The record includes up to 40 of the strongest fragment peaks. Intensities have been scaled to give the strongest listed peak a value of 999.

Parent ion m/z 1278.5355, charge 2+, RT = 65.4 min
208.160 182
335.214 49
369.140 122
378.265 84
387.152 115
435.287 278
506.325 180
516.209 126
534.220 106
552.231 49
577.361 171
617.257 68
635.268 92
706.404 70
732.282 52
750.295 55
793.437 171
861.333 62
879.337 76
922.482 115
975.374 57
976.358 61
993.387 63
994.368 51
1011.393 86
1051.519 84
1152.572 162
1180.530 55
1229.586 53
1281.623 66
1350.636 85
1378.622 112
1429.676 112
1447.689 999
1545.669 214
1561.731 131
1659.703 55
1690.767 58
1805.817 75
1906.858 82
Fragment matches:
208.160 y2 +GK[Label:2H(4)]
378.265 y4 +GI
435.287 y5 +G
506.325 y6 +A
577.361 y7 +A
706.404 y8 +E
793.437 y9 +S
922.482 y10 +E
1051.519 y11 +E
1152.572 y12 +T
1281.623 y13 +E
1545.669 y15 +PS[Phospho]
1659.703 y16 +N
552.231 b5
1011.393 b9
1350.636 y14-H3PO4
1447.689 y15-H3PO4
1561.731 y16-H3PO4
1690.767 y17-H3PO4
1805.817 y18-H3PO4
1906.858 y19-H3PO4
387.152 b4-H2O
534.220 b5-H2O
635.268 b6-H2O
750.295 b7-H2O
879.337 b8-H2O
993.387 b9-H2O
994.368 b9-NH3
Sequence: ESSTFTDENPS[Phospho]ETEESEAAGGIGK[Label:2H(4)]
Confidence: 0.90
PTMs: phosphorylation on S11 and a SILAC label on K24
Formula: C100H151[2H]4N26O50P
Calculated mass: 2555.0374 Da
Precursor mass error: +7.4 ppm
Intensity explained: 81%
Bonds covered: 14 of 23
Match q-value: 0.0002
Protein's organism: Homo sapiens
Neutral mass: 2555.056 Da
Residues the ladder does not order: E1-F5, T6-E8, P10-S11, G21-I22, G23-K24

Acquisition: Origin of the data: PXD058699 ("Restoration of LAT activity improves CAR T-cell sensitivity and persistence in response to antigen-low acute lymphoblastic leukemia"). The origin of the sample is Homo sapiens. Sample details: strain: Jurkat (CD22BBz CAR clone) co-incubated with NALM6; material: cells; time: 15 min co-incubation; extract: phosphopeptides (TiO2 and Fe-NTA enrichment); fraction: high pH fraction 6. Enzymatic digestion was performed using trypsin. These are HCD spectra acquired on Q Exactive HF-X.